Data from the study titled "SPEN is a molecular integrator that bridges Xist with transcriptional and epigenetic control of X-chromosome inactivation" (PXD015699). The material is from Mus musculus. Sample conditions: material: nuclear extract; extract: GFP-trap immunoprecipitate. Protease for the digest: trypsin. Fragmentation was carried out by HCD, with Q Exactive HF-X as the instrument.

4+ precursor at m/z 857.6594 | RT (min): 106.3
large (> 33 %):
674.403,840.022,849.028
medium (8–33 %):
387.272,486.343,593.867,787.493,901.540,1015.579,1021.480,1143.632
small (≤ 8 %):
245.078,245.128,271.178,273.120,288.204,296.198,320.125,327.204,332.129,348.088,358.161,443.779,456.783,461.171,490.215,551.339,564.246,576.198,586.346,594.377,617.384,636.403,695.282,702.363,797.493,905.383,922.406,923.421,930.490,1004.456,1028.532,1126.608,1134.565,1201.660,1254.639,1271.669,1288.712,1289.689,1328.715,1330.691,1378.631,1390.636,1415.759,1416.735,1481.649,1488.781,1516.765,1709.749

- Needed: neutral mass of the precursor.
  Taking the proton mass 1.00728 off the m/z and then multiplying by 4 gives 3426.608 Da.

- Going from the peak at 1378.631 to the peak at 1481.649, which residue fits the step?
  Between the peaks lies a gap of 103.018, matching cysteine (C), for which the residue mass is 103.009.

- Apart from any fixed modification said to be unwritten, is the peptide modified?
  No modification to report.

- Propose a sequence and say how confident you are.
  GFDPFMNLVIDECVEMATSGQQNNIGMVVIR, 0.99

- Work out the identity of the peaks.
  288.204 y2 | 387.272 y3 | 486.343 y4 | 617.384 y5 | 674.403 y6 | 787.493 y7 | 901.540 y8 | 1015.579 y9 | 1143.632 y10 | 1271.669 y11 | 1328.715 y12 | 1415.759 y13 | 1516.765 y14 | 320.125 b3 | 564.246 b5 | 695.282 b6 | 922.406 b8 | 1021.480 b9 | 1134.565 b10 | 1378.631 b12 | 1481.649 b13 | 1709.749 b15 | 271.178 y2-NH3 | 1126.608 y10-NH3 | 1254.639 y11-NH3 | 905.383 b8-NH3 | 1004.456 b9-NH3 | 245.078 internal-DE | 245.128 internal-PF | 273.120 internal-SGQ | 327.204 internal-NLV | 332.129 internal-ECV | 348.088 internal-DEC | 358.161 internal-IDE | 461.171 internal-IDEC | 490.215 internal-PFMN | 702.363 internal-PFMNLV

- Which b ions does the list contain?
  b3, b5, b6, b8, b9, b10, b12, b13 and b15.

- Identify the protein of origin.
  Small nuclear ribonucleoprotein G (Snrpg, P62309), residues 33 to 63.

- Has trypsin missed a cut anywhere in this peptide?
  Count: 0.